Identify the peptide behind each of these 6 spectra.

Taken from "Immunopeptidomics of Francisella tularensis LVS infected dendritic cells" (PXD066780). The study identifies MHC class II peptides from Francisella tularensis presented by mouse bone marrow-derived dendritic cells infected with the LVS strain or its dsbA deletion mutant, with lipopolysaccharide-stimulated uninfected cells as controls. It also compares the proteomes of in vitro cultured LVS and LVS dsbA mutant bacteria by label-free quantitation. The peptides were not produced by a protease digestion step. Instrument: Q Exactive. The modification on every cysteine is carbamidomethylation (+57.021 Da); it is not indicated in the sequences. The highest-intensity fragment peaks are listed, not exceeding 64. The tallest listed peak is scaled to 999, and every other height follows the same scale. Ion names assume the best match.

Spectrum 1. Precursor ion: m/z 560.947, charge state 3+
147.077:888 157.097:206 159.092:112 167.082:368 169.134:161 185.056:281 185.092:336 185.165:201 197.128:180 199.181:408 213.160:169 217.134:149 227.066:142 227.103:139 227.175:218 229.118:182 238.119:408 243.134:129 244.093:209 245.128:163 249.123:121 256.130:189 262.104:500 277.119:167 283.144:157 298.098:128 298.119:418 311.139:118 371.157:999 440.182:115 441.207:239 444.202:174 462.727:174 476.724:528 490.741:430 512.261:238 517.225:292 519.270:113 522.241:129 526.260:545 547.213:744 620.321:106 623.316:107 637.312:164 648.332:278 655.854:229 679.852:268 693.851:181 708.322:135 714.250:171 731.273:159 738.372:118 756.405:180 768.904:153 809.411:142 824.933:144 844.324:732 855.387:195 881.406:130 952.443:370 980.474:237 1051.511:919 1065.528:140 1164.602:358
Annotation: y1 +Q = 147.077; y2 +D = 262.104; y5 +PSA = 517.225; b2 +VP = 197.128; b6 = 738.372; b7 +A = 809.411; b9 +GN = 980.474; b9++ = 490.741; b10 +A = 1051.511; b10++ = 526.260; b11 +I = 1164.602; y2-H2O = 244.093; y9-NH3 = 855.387; b4-H2O = 512.261; a2 = 169.134; internal PSA-H2O = 238.119; internal PSA = 256.130; internal PSAD = 371.157; Imm-W = 159.092
Putative peptide: VPFWAHAGNAIPSADQ
Assignment confidence: 90%
PTMs: none
Molecular formula: C77H109N21O22
Protein's organism: Mus musculus

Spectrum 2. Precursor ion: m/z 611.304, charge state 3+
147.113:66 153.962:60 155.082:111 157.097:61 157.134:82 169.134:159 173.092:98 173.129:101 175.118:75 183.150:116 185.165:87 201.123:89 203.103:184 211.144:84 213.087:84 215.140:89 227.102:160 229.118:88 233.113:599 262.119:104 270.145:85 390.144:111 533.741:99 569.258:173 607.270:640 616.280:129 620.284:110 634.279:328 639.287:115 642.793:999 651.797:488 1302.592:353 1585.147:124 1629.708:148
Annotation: y2 +VD = 233.113; b2 +FN = 262.119; b11++ = 616.280; b12 +A = 1302.592; b12++ = 651.797; b11-H2O++ = 607.270; b12-H2O++ = 642.793; internal AT-H2O = 155.082; internal AT = 173.092; internal PAT = 270.145
Putative peptide: FNNQAYHSPATALAIVD
Assignment confidence: 90%
PTMs: none
Molecular formula: C82H122N22O26
Protein's organism: Mus musculus

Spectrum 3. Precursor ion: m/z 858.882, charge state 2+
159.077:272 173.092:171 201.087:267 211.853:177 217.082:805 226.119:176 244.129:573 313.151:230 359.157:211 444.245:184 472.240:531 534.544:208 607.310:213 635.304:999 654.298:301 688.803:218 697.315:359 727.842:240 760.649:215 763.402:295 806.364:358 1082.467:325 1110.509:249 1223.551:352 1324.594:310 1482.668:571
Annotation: y11 = 1082.467; b2 +KD = 244.129; b3 +D = 359.157; b4 +L = 472.240; b5 +Y = 635.304; b6 +K = 763.402; b11 = 1223.551; b12 +T = 1324.594; b14 +SA = 1482.668; b15++ +E = 806.364; y2-H2O = 217.082; b2-H2O = 226.119; b12-NH3++ = 654.298; b13-H2O++ = 697.315; a4 = 444.245; a5 = 607.310; internal SA = 159.077; internal AE-CO = 173.092; internal AE = 201.087
Putative peptide: KDDLYKDSSGNTSAES
Assignment confidence: 99%
PTMs: none
Molecular formula: C69H109N19O32

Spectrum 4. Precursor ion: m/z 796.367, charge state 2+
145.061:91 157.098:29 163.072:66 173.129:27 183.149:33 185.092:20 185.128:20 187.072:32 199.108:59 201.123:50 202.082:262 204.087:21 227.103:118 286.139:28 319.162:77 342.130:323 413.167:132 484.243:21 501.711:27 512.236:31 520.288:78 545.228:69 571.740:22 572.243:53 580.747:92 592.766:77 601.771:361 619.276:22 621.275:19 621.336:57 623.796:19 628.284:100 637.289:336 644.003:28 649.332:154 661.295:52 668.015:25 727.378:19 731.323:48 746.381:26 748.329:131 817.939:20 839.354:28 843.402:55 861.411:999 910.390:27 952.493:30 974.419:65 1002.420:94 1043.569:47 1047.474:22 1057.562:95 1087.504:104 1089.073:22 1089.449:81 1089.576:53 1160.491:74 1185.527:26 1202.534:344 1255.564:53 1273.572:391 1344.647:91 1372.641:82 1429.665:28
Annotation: y2 +GS = 163.072; y4 +VG = 319.162; y8 = 731.323; b2 +LS = 201.123; b4 +YR = 520.288; b5 +E = 649.332; b6 +P = 746.381; b7 +D = 861.411; b9 +PE = 1087.504; b10 +D = 1202.534; b10++ = 601.771; b11 +A = 1273.572; b11++ = 637.289; b12 +V = 1372.641; b13 +G = 1429.665; y2-H2O = 145.061; y3-H2O = 202.082; b7-H2O = 843.402; b10-H2O++ = 592.766; b11-H2O = 1255.564; b11-H2O++ = 628.284; a2 = 173.129; a5 = 621.336; a12 = 1344.647; internal VG = 157.098; internal DA = 187.072; internal EP-CO = 199.108; internal EP = 227.103; internal DAV = 286.139; internal EPD = 342.130; internal PEDA = 413.167; internal PEDAV = 512.236
Putative peptide: LSYREPDPEDAVGGS
Assignment confidence: 99%
PTMs: none
Molecular formula: C67H102N18O27
Protein's organism: Mus musculus

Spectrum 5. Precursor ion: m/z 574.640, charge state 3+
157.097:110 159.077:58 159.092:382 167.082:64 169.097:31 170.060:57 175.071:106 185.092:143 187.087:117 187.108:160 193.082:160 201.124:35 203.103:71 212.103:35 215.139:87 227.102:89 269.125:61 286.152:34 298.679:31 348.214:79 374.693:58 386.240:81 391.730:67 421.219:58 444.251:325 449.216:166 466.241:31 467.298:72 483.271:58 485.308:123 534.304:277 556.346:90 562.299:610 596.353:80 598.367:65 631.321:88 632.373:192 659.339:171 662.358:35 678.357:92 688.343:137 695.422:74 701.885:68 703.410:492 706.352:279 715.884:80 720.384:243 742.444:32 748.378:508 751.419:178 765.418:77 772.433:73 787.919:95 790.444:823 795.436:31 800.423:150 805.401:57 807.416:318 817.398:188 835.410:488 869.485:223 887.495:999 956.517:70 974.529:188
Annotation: y2 +SS = 193.082; y6 = 632.373; y7 +A = 703.410; y8 +S = 790.444; y9 +P = 887.495; y9++ = 444.251; y10 +S = 974.529; b2 +RE = 286.152; b3 +Y = 449.216; b4 +L = 562.299; b5 +W = 748.378; b5++ = 374.693; b6 +S = 835.410; b11++ = 659.339; b12++ +L = 715.884; b13++ +V = 765.418; y2-H2O = 175.071; y8-H2O = 772.433; y9-H2O = 869.485; y10-H2O = 956.517; b2-NH3 = 269.125; b6-H2O = 817.398; b14-NH3++ = 800.423; a3 = 421.219; a4 = 534.304; a5 = 720.384; a6 = 807.416; internal SP-CO = 157.097; internal SA = 159.077; internal SP-H2O = 167.082; internal VS-H2O = 169.097; internal SP = 185.092; internal VS = 187.108; internal PSAAR = 483.271; internal PSAARL = 596.353; Imm-W = 159.092
Putative peptide: REYLWSPSAARLVSS
Assignment confidence: 99%
PTMs: none
Molecular formula: C77H120N22O23
Protein's organism: Mus musculus

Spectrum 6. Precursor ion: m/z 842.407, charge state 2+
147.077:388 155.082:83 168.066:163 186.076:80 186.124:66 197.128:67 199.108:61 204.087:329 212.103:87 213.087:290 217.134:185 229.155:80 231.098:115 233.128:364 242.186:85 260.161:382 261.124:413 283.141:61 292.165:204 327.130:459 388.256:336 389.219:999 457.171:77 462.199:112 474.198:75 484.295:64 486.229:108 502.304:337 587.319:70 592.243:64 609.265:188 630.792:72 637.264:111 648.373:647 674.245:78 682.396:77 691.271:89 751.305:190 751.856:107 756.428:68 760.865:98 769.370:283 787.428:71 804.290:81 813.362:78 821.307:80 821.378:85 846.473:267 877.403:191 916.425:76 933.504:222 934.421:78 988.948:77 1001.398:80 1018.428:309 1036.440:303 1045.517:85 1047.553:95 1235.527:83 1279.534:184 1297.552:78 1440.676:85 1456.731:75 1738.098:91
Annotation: y1 +Q = 147.077; y2 +I = 260.161; y3 +K = 388.256; y5 +PY = 648.373; y7 +PT = 846.473; y8 +S = 933.504; y9 +N = 1047.553; b4 = 474.198; b5 +Y = 637.264; b6 +N = 751.305; b9 +SPT = 1036.440; b13++ = 769.370; b4-NH3 = 457.171; b7-NH3 = 821.307; b9-H2O = 1018.428; b11-NH3 = 1279.534; a2 = 217.134; a5 = 609.265; internal PDN = 327.130; internal PYK = 389.219; internal YNSP = 462.199; internal PYKI = 502.304; internal PTPYK = 587.319; internal PDNYNS = 691.271
Putative peptide: FPDNYNSPTPYKIQ
Assignment confidence: 99%
PTMs: none
Molecular formula: C78H110N18O24
Protein's organism: Mus musculus